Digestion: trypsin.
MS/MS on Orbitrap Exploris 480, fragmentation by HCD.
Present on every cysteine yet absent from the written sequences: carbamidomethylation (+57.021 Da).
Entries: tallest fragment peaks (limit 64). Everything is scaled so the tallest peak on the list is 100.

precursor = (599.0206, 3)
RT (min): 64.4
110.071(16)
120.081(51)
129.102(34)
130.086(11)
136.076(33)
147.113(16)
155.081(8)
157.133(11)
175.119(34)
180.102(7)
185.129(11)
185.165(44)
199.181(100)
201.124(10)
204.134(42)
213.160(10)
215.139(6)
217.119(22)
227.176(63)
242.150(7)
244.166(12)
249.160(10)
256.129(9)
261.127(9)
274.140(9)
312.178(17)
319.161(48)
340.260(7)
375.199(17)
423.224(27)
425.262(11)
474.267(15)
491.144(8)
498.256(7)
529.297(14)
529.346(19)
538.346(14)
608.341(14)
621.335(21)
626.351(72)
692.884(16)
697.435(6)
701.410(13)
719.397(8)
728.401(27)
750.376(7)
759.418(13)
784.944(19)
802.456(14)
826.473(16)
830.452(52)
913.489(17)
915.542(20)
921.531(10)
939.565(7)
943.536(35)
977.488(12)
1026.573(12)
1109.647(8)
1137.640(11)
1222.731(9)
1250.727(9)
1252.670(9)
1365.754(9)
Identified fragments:
y1 +K: 147.113
y2 +G: 204.134
y3 +N(+0.98): 319.161
y5 +PI: 529.297
y6 +P: 626.351
y13^2: 692.884
y14^2 +A: 728.401
y15^2 +I: 784.944
b2 +LL: 227.176
b3 +I: 340.260
y1-H2O: 129.102
y1-NH3: 130.086
y14-H2O^2: 719.397
a2: 199.181
int PPIN(+0.98): 423.224
immonium F: 120.081
Ranked matches:
  LLIATGSRPFIPPIN(+0.98)GK, probability 99%
PTMs: deamidation on N15
Formula: C84H139N21O22
Error: -0.2 ppm
Explained intensity: 44%
Bonds covered: 8 of 16
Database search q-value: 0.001
Measured neutral mass: 1794.040 Da